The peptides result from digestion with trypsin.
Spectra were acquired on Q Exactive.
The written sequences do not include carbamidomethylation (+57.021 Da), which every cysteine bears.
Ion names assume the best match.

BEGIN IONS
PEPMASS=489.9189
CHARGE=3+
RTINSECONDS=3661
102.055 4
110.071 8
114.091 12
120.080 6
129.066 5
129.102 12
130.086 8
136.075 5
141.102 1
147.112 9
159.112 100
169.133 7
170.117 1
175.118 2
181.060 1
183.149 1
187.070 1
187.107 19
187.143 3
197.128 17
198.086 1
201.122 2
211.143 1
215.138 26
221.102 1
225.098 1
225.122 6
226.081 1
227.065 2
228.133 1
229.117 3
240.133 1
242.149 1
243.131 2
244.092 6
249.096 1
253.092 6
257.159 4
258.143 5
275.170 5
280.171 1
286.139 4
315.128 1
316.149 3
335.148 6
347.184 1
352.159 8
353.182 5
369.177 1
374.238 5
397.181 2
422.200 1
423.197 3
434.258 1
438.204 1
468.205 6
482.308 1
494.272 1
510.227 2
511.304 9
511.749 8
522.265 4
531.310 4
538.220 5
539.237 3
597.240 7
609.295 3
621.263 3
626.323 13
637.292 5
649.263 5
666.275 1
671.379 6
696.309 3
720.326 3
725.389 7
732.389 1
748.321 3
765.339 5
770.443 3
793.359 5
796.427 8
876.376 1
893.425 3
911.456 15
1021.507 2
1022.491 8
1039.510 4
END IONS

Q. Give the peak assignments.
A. 147.112: y1 +K, 275.170: y2 +Q, 374.238: y3 +V, 626.323: y5 +DH, 725.389: y6 +V, 796.427: y7 +A, 911.456: y8 +D, 1039.510: y9 +Q, 187.107: b2 +SV, 316.149: b3 +E, 129.102: y1-18, 130.086: y1-17, 257.159: y2-18, 258.143: y2-17, 494.272: y4-17, 609.295: y5-17, 1021.507: y9-18, 1022.491: y9-17, 511.749: y9-17^2+, 159.112: a2, 187.070: internal DA, 201.122: internal VE-28, 215.138: internal EI-28, 225.098: internal DH-28, 225.122: internal EI-18, 228.133: internal VQ, 229.117: internal VE, 242.149: internal IQ, 243.131: internal EI, 244.092: internal QD, 253.092: internal DH, 286.139: internal DAV, 315.128: internal QDA, 352.159: internal VDH, 423.197: internal AVDH, 102.055: imm. E, 110.071: imm. H

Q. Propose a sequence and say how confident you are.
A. SVEIQDAVDHVQK, 99%

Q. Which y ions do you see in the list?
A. y1, y2, y3, y5, y6, y7, y8 and y9.